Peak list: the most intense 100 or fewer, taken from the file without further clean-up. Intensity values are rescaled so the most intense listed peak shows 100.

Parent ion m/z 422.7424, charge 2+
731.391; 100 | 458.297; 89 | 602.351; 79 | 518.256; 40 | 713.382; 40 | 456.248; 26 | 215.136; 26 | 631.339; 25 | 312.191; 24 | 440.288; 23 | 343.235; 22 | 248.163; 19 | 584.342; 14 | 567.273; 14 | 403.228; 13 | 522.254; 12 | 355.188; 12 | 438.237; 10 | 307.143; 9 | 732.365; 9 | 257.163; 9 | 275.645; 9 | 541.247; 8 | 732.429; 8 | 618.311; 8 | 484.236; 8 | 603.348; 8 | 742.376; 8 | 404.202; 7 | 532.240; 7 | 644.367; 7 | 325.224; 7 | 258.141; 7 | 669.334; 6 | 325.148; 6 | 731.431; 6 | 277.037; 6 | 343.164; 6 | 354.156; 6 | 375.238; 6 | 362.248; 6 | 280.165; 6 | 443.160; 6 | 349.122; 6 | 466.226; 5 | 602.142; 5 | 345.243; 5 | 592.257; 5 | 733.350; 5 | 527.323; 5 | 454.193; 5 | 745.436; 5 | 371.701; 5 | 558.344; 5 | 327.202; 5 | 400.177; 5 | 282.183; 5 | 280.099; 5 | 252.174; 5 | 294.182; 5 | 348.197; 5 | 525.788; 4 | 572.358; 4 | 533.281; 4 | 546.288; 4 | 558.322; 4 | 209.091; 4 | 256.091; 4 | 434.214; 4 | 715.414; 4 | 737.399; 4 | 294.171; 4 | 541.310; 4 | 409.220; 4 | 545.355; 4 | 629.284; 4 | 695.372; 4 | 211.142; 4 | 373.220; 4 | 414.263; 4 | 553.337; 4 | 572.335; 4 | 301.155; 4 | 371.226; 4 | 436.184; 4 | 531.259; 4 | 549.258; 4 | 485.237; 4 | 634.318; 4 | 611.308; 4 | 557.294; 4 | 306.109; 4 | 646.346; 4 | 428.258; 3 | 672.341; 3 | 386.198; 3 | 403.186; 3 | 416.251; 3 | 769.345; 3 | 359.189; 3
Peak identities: 215.136 is a2 | 248.163 is y2 | 294.182 is int. PLT-H2O | 312.191 is int. PLT | 343.235 is y3-H2O | 440.288 is y4-H2O | 456.248 is a5 | 458.297 is y4 | 466.226 is b5-H2O | 484.236 is b5 | 485.237 is b5 13C | 527.323 is y5-H2O | 584.342 is y6-H2O | 602.351 is y6 | 713.382 is y7-H2O | 731.391 is y7
Possible identities:
1. LEGSPLTK, strong
Mods: none | Molecular formula: C37H65N9O13 | Theoretical neutral mass: 843.4702 Da | Cleavages seen: 5 of 7 | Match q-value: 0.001 | Protein's organism: Schizosaccharomyces pombe

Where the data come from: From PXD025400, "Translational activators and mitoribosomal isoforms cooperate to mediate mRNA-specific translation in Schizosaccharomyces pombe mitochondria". The sample was sourced from Schizosaccharomyces pombe 927. Conditions of this sample: material: mitochondria; extract: anti-cMyc immunoprecipitate. The proteins were cleaved with trypsin. Acquisition instrument: timsTOF Pro.